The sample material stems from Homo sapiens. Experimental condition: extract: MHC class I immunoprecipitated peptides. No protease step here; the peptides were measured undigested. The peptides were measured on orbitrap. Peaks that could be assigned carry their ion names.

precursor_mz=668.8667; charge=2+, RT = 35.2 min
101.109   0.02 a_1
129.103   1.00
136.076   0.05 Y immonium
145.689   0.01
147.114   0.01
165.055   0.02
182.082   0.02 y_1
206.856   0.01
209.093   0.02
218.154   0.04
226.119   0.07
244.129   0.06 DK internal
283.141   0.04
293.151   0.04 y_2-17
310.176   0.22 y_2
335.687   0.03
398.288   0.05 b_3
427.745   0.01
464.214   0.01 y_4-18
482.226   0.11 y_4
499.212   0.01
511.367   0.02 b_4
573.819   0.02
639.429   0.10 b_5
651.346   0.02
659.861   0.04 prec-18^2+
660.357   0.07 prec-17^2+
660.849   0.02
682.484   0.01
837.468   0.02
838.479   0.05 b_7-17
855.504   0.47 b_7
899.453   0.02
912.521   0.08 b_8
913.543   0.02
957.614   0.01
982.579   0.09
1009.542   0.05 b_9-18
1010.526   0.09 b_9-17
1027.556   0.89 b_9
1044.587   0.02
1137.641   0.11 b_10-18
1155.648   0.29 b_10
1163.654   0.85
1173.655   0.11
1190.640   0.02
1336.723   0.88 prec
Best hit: KLRIQTDGDKY
Chance of being right: 99%
Share of listed intensity explained: 60% | Cleavages seen: 7 of 10 | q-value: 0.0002 | From protein: Protein DBF4 homolog A (DBF4, Q9UBU7) | Position in protein: 268-278 | Taxon: Homo sapiens | Stretches of unproven order: K1-R3, T6-D7